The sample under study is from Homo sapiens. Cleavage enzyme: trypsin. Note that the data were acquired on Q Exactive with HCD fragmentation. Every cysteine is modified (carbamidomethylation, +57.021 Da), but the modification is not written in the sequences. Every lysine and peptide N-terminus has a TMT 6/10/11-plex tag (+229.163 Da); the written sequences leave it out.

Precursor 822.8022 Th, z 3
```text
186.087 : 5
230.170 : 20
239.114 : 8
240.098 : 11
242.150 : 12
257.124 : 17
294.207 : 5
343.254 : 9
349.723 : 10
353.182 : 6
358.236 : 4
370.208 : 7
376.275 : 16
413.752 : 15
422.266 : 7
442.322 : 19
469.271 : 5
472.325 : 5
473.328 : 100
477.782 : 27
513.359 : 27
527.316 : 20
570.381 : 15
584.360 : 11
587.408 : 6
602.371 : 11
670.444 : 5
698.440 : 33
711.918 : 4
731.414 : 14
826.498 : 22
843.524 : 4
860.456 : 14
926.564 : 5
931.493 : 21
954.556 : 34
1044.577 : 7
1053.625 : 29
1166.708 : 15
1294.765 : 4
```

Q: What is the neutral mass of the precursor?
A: It is 2465.385 Da, since (m/z − 1.00728) × 3 gives that value.

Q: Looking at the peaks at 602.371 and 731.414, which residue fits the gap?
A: Observed 129.043, residue mass 129.043, matched to glutamate (E).

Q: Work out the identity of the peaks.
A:
mz,ion
376.275,y1+ +K
473.328,y2+ +P
602.371,y3+ +E
731.414,y4+ +E
860.456,y5+ +E
931.493,y6+ +A
1044.577,y7+ +L
343.254,b1+ +L
442.322,b2+ +V
513.359,b3+ +A
570.381,b4+ +G
698.440,b5+ +Q
826.498,b6+ +Q
954.556,b7+ +Q
1053.625,b8+ +V
1166.708,b9+ +L
1294.765,b10+ +Q
584.360,y3-H2O+
670.444,a5+
926.564,a7+
186.087,int GQ
242.150,int LQ
257.124,int QQ
370.208,int LQQ
230.170,whole tag

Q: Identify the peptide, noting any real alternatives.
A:
* LVAGQQQVLQQLAEEEPK [high]

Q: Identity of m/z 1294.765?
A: The peak at m/z 1294.765 comes from b10+, that is, the first 10 residues (LVAGQQQVLQ), charge 1+.

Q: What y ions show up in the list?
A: y1, y2, y3, y4, y5, y6 and y7.

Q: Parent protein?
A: 1-phosphatidylinositol 4,5-bisphosphate phosphodiesterase beta-3 (PLCB3, Q01970), residues 1150 to 1167.